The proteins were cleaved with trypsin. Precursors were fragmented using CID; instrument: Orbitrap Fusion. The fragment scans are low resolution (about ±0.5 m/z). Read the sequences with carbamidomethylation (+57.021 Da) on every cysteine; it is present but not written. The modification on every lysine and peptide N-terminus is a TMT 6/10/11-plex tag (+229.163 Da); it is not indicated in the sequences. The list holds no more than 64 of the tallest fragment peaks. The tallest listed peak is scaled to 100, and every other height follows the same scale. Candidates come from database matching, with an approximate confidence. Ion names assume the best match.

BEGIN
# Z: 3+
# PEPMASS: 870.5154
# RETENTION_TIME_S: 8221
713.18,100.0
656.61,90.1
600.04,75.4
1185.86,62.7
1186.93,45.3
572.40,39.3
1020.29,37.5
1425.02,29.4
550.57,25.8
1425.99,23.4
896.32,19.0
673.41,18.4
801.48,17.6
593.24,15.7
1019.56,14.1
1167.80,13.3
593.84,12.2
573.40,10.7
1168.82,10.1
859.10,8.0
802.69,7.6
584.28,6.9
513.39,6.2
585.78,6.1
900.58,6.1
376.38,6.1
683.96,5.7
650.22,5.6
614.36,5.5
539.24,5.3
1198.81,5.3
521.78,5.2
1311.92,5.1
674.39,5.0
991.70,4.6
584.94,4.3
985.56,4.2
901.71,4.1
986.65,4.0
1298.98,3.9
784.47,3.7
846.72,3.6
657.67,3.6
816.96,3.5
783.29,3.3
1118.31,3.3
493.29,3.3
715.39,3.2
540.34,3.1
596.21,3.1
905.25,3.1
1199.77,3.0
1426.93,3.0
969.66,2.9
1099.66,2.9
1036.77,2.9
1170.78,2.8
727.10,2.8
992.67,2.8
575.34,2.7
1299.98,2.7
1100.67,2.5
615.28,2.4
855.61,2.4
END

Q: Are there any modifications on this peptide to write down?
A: No reportable modification.

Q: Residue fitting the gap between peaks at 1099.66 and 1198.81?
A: The distance between the peaks is 99.15, which fits the residue mass of valine (V), 99.07.

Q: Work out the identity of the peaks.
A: 376.38 -> y1+ | 572.40 -> y3+ | 673.41 -> y4+ | 900.58 -> y6+ | 1185.86 -> y9+ | 593.24 -> y9++ | 985.56 -> b8+ | 1099.66 -> b10+ | 550.57 -> b10++ | 1198.81 -> b11+ | 600.04 -> b11++ | 656.61 -> b12++ | 1425.02 -> b13+ | 713.18 -> b13++ | 1019.56 -> b19++ | 1167.80 -> y9-H2O+ | 801.48 -> y5+ or b6+ | 896.32 -> b17-H2O++ or y16-H2O++ | 573.40 -> y3+ M+1 | 674.39 -> y4+ M+1 | 901.71 -> y6+ M+1 | 1100.67 -> b10+ M+1 | 1168.82 -> y9-H2O+ M+1 | 1186.93 -> y9+ M+1 | 1199.77 -> b11+ M+1 | 1425.99 -> b13+ M+1

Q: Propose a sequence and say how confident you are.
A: QADVTGALGGVLIPSTVQTPVK
Match confidence: near certain, 99%

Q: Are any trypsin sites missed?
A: None.

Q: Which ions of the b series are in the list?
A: b8, b10, b11, b12, b13 and b19.